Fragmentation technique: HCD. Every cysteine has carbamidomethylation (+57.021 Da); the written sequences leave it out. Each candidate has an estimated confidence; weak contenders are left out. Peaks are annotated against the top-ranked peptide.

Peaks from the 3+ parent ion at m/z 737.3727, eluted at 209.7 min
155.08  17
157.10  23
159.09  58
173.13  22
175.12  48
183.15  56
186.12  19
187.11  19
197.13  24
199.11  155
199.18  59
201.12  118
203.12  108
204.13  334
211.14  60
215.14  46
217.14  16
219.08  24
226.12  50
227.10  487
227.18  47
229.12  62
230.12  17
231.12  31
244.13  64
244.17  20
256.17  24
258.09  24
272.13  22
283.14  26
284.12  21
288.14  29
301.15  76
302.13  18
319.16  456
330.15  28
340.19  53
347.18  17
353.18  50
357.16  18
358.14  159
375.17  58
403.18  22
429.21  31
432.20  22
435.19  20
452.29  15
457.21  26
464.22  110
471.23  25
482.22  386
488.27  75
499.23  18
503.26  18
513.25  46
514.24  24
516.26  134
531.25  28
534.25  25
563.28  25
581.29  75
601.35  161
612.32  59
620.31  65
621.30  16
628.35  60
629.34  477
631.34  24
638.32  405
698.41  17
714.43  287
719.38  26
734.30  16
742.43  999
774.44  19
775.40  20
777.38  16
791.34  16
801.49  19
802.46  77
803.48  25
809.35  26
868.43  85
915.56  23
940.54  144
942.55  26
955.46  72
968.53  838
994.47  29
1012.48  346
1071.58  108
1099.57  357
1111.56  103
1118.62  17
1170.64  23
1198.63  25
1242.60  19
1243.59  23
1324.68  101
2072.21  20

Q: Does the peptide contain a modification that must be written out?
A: Yes. Modification list: deamidation on N18.

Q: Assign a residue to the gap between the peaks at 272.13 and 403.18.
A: Between the peaks lies a gap of 131.05, matching methionine (M), for which the residue mass is 131.04.

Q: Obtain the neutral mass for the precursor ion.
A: Neutral mass: 2209.096 Da; formula: (m/z − 1.00728) × 3.

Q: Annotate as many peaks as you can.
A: 204.13 y2, 319.16 y3, 482.22 y4, 581.29 y5, 638.32 y6, 868.43 y8, 955.46 y9, 1012.48 y10, 1111.56 y11, 1242.60 y12, 272.13 b2, 403.18 b3, 516.26 b4, 629.34 b5, 742.43 b6, 968.53 b8, 1099.57 b9, 1198.63 b10, 186.12 y2-H2O, 187.11 y2-NH3, 301.15 y3-H2O, 302.13 y3-NH3, 464.22 y4-H2O, 994.47 y10-H2O, 499.23 b4-NH3, 612.32 b5-NH3, 1324.68 b12-H2O, 488.27 a4, 601.35 a5, 714.43 a6, 1170.64 a10, 157.10 internal VG, 183.15 internal LP-CO, 199.11 internal PE-CO, 199.18 internal II-CO, 203.12 internal MV-CO, 211.14 internal LP, 219.08 internal SM, 226.12 internal VGS-H2O, 227.10 internal PE, 227.18 internal II, 231.12 internal MV, 244.13 internal VGS, 256.17 internal VGV, 288.14 internal MVG, 340.19 internal LPE, 358.14 internal PEM, 375.17 internal MVGS, 435.19 internal GVYN(deam), 457.21 internal PEMV, 514.24 internal PEMVG, 1243.59 y12 13C

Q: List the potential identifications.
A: RDMIILPEMVGSMVGVYN(deam)GK 99%

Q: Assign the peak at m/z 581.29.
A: The ion observed at m/z 581.29 is y5. It represents the last 5 residues (VYNGK), charge 1+.

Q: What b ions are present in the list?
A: b2, b3, b4, b5, b6, b8, b9 and b10.